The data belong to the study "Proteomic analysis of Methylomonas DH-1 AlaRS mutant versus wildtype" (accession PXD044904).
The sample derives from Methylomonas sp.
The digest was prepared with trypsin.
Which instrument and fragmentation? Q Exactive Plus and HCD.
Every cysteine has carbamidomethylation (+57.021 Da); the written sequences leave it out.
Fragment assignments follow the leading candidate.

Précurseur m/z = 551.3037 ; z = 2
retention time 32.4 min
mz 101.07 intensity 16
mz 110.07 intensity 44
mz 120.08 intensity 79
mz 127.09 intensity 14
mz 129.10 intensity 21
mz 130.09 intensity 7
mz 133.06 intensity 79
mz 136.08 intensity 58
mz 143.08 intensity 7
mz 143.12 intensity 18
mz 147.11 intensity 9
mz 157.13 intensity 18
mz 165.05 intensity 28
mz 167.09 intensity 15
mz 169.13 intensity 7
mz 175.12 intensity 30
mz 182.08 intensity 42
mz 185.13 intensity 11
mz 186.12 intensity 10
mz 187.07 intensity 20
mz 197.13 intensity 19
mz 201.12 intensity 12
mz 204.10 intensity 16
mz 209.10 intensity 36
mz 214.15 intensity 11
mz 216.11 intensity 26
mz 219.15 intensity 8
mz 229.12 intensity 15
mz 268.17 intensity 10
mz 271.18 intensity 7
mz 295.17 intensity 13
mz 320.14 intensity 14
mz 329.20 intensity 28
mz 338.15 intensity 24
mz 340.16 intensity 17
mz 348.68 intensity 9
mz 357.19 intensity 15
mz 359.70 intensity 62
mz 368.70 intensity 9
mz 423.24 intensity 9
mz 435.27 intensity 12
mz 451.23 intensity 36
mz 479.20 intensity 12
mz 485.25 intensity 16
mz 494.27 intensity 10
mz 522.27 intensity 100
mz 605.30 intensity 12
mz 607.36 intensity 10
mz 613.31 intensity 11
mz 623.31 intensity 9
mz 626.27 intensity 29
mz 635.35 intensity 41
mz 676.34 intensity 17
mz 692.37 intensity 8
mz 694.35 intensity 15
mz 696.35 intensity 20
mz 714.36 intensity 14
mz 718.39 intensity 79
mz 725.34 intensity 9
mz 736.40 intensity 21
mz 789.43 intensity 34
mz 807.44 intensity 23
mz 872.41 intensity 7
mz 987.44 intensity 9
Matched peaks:
  182.08 y1
  295.17 y2
  209.10 b2
  338.15 b3
  451.23 b4
  522.27 b5
  635.35 b6
  736.40 b7
  368.70 b7^2
  807.44 b8
  320.14 b3-H2O
  718.39 b7-H2O
  359.70 b7-H2O^2
  789.43 b8-H2O
  423.24 a4
  494.27 a5
  607.36 a6
  157.13 int IA-CO
  185.13 int IA
  110.07 Imm-H
  136.08 Imm-Y
Peptide call: HAEIALTAIY, good
Elemental formula: C51H80N12O15 | Mass error: +5.7 ppm | Share of listed intensity explained: 48% | Neutral mass: 1100.593 Da | Specificity: one end was not made by the enzyme